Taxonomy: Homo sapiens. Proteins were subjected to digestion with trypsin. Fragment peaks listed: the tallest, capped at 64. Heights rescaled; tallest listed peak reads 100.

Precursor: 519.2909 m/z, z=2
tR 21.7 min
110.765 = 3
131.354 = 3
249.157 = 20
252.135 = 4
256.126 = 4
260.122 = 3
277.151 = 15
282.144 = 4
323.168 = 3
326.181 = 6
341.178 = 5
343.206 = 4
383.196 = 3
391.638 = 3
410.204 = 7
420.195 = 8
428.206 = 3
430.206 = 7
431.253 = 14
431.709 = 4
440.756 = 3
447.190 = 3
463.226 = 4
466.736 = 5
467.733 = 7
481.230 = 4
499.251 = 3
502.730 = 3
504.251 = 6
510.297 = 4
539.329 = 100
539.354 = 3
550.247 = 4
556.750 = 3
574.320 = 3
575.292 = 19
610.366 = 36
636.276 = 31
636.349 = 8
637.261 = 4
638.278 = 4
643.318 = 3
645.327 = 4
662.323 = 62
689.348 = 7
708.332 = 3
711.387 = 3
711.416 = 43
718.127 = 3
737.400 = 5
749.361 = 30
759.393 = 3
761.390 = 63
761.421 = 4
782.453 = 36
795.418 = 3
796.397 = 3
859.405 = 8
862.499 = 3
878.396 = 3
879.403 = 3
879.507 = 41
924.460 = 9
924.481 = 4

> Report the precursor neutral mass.
1036.567 Da [(m/z − 1.00728) × 2].

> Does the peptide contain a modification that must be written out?
Yes, the peptide carries carbamidomethylation on the N-terminus.

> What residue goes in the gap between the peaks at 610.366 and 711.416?
Gap 101.050: threonine (T), residue mass 101.048.

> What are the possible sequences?
(+57.02)-TPATAPVPAR 85%; or none of these 15%

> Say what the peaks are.
b2	256.126
y3-NH3	326.181
y3	343.206
b4-H2O	410.204
b4	428.206
y9-H2O++	431.253
b5	499.251
y5	539.329
y6	610.366
y7	711.416
y8	782.453
y9	879.507

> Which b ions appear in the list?
b2, b4 and b5.

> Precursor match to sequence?
The theoretical value, m/z 519.2905, yields a relative error of +0.7 ppm.

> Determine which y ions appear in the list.
y3, y5, y6, y7, y8 and y9.

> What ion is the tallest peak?
m/z 539.329 corresponds to y5, i.e. the last 5 residues (PVPAR), charge 1+.